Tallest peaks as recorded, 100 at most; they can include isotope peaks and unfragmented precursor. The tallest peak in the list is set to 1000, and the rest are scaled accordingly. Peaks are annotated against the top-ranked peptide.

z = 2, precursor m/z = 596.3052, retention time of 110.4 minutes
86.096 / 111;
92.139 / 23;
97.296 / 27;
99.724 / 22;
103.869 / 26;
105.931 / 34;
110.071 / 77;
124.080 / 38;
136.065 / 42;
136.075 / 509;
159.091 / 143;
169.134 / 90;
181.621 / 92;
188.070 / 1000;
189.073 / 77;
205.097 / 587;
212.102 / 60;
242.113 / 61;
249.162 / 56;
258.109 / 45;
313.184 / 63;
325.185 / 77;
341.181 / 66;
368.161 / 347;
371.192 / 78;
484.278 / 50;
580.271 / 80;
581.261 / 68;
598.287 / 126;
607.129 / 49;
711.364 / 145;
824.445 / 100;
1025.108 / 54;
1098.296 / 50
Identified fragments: 205.097: y1, 368.161: y2, 242.113: b3, 341.181: b4, 598.287: b6, 711.364: b7, 824.445: b8, 580.271: b6-H2O, 581.261: b6-NH3, 313.184: a4, 258.109: QE internal, 325.185: PVQ internal, 371.192: QEI internal, 484.278: QEIL internal, 86.096: immonium L/I, 136.075: immonium Y, 159.091: immonium W
Proposed sequence: SGPVQEILYW, very high
Modifications: none; Chemical formula: C57H82N12O16; Monoisotopic mass: 1190.5972 Da; Explained intensity: 59%; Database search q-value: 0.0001; Neutral mass: 1190.596 Da

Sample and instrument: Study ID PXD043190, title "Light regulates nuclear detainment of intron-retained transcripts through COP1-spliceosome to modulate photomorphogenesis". The analysed material came from Arabidopsis thaliana. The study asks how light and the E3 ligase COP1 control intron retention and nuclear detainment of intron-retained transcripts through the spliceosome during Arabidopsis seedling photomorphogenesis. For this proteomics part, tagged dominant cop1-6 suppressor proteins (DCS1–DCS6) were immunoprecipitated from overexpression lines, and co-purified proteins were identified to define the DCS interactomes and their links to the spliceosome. Recorded for this sample: genotype: DCS1 overexpression (YFP tag); treatment: immunoprecipitation bait DCS1 (YFP tag). Enzyme used for proteolysis: trypsin. Spectra were recorded on Orbitrap Fusion using HCD fragmentation.